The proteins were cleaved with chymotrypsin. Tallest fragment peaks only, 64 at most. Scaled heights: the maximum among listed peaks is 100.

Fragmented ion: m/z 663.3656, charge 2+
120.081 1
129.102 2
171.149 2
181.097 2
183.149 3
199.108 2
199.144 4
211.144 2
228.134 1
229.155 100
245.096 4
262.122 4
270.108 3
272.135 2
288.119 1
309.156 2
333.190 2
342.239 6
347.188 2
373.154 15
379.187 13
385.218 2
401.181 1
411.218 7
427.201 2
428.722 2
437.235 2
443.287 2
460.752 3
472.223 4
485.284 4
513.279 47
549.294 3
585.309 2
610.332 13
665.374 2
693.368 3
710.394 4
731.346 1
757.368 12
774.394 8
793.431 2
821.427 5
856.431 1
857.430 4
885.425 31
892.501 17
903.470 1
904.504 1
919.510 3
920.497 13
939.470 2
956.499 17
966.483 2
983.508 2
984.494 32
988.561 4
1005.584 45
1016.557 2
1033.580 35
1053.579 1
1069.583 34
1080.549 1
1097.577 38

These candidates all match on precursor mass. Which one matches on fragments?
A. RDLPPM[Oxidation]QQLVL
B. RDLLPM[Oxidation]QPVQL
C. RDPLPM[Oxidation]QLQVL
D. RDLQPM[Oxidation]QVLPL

D = RDLQPM[Oxidation]QVLPL. The number of matched b and y ions is 2 for A, 2 for B, 1 for C and 12 for D.

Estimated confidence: 99%
Interpreted peaks:
y(2)-H2O	211.144
internal-QV	228.134
y(2)	229.155
internal-PM[Oxidation]	245.096
b(2)	272.135
y(3)	342.239
internal-QPM[Oxidation]	373.154
b(6) 2+	379.187
b(3)	385.218
internal-PM[Oxidation]QV	472.223
a(4)	485.284
b(4)	513.279
b(9) 2+	549.294
internal-PM[Oxidation]QVL	585.309
b(5)	610.332
b(6)-CH4SO	693.368
b(6)	757.368
b(7)-CH4SO	821.427
a(7)	857.430
b(7)	885.425
b(8)-CH4SO	920.497
a(8)	956.499
b(8)-H2O	966.483
b(8)	984.494
b(9)-CH4SO	1033.580
a(9)	1069.583
b(9)-NH3	1080.549
b(9)	1097.577